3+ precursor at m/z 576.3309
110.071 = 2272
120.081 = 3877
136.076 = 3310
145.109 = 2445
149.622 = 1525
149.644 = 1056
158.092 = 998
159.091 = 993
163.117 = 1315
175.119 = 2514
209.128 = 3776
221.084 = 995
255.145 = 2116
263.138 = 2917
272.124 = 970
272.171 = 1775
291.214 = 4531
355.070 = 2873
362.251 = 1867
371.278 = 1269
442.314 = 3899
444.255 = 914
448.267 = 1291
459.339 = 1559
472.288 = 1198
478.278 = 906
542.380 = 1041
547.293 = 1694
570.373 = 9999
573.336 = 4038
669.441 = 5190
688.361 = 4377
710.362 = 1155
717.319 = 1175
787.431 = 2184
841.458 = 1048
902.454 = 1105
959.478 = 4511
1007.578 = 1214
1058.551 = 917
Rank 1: (+144.10)-ILAQVVGDVDTSLPR
Certainty: 99%
Mods: an iTRAQ 4-plex tag on the N-terminus
Share of listed intensity explained: 54%
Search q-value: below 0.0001
Organism: Mus musculus
Observed mass: 1725.971 Da
Peak identities:
145.109  cleaved tag
158.092  y1-NH3
175.119  y1
255.145  y2-NH3
272.124  VGD internal
272.171  y2
371.278  b2
442.314  b3
472.288  y4
542.380  a4
570.373  b4
573.336  y5
669.441  b5
688.361  y6
787.431  y7
902.454  y8
959.478  y9
1058.551  y10

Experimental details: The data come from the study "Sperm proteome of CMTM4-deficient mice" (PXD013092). Sample source (organism): Mus musculus. Sample conditions: material: sperm; itraq mix: Cmtm4 knockout and wild type. The digest was prepared with trypsin. Recorded on Q Exactive.